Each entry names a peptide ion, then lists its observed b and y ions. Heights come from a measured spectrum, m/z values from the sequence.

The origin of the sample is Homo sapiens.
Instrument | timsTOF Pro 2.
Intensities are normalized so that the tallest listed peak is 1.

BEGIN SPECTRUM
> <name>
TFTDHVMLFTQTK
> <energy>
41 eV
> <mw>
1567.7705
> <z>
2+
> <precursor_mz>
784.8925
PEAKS
248.160|0.713 y_2
376.219|0.530 y_3
477.267|0.878 y_4
602.257|1.000 b_5
701.325|0.795 b_6
737.419|0.481 y_6
832.366|0.298 b_7
868.460|0.591 y_7
945.450|0.718 b_8
967.528|0.138 y_8
1092.518|0.425 b_9
1104.587|0.370 y_9
1193.566|0.271 b_10
1219.614|0.751 y_10
1320.662|0.558 y_11
END SPECTRUM

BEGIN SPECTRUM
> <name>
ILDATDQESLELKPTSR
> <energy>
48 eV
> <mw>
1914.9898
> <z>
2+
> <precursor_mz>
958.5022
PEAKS
363.199|0.715 y_3
460.251|0.771 y_4
588.346|0.674 y_5
701.430|1.000 y_6
757.373|0.444 b_7
886.415|0.479 b_8
943.557|1.000 y_8
1030.589|0.681 y_9
1159.632|0.458 y_10
1287.690|0.639 y_11
END SPECTRUM

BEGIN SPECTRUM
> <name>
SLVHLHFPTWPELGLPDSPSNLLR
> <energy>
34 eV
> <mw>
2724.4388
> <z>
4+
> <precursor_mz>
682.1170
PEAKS
288.203|0.777 y_2
499.767|0.437 y_9++
516.785|1.000 b_9++
550.335|0.350 b_5
602.362|0.257 y_5
609.825|0.184 b_10++
658.351|0.364 b_11++
687.394|0.194 b_6
699.415|0.058 y_6
722.872|0.354 b_12++
786.447|0.330 y_7
834.462|0.398 b_7
901.474|0.315 y_8
998.527|0.238 y_9
1218.642|0.655 b_10
1219.629|0.330 b_22++
1319.711|0.281 y_23++
END SPECTRUM

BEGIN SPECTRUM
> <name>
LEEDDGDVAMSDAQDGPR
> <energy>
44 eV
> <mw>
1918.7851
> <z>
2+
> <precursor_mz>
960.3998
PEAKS
243.134|0.330 b_2
272.172|0.289 y_2
329.193|0.264 y_3
372.177|0.020 b_3
444.220|0.275 y_4
487.203|0.488 b_4
572.279|0.253 y_5
602.230|0.275 b_5
643.316|0.250 y_6
659.252|0.330 b_6
758.343|0.280 y_7
774.279|0.677 b_7
845.375|1.000 y_8
873.347|0.235 b_8
944.384|0.354 b_9
976.415|0.695 y_9
1047.452|0.824 y_10
1075.425|0.083 b_10
1146.521|0.239 y_11
1162.457|0.176 b_11
1261.548|0.113 y_12
1277.484|0.099 b_12
1318.569|0.111 y_13
1433.596|0.063 y_14
1476.579|0.156 b_14
1548.623|0.142 y_15
END SPECTRUM

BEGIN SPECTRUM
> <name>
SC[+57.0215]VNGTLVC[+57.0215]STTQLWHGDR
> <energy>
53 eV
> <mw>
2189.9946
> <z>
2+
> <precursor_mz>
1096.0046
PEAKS
484.226|0.752 y_4
518.203|0.674 b_5
670.306|0.860 y_5
732.334|0.682 b_7
783.390|0.667 y_6
831.403|1.000 b_8
991.434|0.814 b_9
1012.496|0.333 y_8
1200.576|0.527 y_10
1360.606|0.527 y_11
1572.759|0.481 y_13
END SPECTRUM

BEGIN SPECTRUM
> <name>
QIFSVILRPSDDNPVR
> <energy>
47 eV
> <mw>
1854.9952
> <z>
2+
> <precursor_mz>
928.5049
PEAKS
485.283|0.350 y_4
575.319|0.453 b_5
600.310|1.000 y_5
715.337|0.547 y_6
801.487|0.598 b_7
802.369|0.727 y_7
899.422|0.453 y_8
957.588|0.769 b_8
1256.700|0.231 b_11
1371.727|0.675 b_12
END SPECTRUM

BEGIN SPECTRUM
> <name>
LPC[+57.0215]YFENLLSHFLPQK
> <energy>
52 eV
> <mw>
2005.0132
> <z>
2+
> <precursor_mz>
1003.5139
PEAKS
371.175|0.383 b_3
372.224|1.000 y_3
485.308|0.772 y_4
534.238|0.706 b_4
681.307|0.467 b_5
769.436|0.650 y_6
856.468|0.467 y_7
924.392|0.645 b_7
969.552|0.539 y_8
1037.476|0.444 b_8
1521.719|0.478 b_12
1635.853|0.300 y_13
END SPECTRUM

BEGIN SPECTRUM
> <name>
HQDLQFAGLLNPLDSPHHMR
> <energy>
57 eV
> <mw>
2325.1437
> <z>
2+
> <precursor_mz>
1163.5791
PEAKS
266.125|1.000 b_2
306.159|0.494 y_2
381.152|0.333 b_3
443.218|0.468 y_3
494.236|0.070 b_4
622.294|0.596 b_5
677.330|0.404 y_5
764.362|0.564 y_6
769.363|0.635 b_6
840.400|0.596 b_7
879.389|0.539 y_7
897.421|0.135 b_8
992.473|0.468 y_8
1010.505|0.058 b_9
1089.526|0.647 y_9
1123.589|0.333 b_10
1203.569|0.429 y_10
1237.632|0.147 b_11
1316.653|0.500 y_11
END SPECTRUM

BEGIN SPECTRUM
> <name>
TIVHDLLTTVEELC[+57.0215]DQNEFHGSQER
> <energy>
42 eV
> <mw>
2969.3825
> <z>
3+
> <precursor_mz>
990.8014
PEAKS
304.162|0.560 y_2
451.266|0.565 b_4
566.293|0.340 b_5
576.274|0.280 y_5
611.838|0.610 b_11++
616.276|1.000 y_10++
679.377|0.220 b_6
713.333|0.620 y_6
753.805|0.590 y_12++
792.461|0.415 b_7
860.401|0.540 y_7
893.509|0.475 b_8
939.390|0.530 y_15++
988.924|0.370 y_16++
989.444|0.240 y_8
991.480|0.770 b_17++
994.557|0.370 b_9
1039.448|0.215 y_17++
1089.971|0.430 y_18++
1146.514|0.540 y_19++
1203.056|0.470 y_20++
1231.545|0.320 y_10
1260.569|0.410 y_21++
1506.603|0.230 y_12
END SPECTRUM

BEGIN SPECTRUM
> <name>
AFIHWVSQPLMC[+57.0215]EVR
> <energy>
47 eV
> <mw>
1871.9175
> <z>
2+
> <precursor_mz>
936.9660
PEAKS
219.113|0.265 b_2
274.187|0.159 y_2
403.230|0.246 y_3
469.256|1.000 b_4
563.261|0.210 y_4
655.335|0.562 b_5
694.301|0.120 y_5
754.404|0.361 b_6
807.385|0.048 y_6
841.436|0.494 b_7
904.438|0.402 y_7
969.494|0.106 b_8
1032.496|0.234 y_8
1119.529|0.901 y_9
1218.597|0.415 y_10
1310.671|0.125 b_11
1404.676|0.294 y_11
END SPECTRUM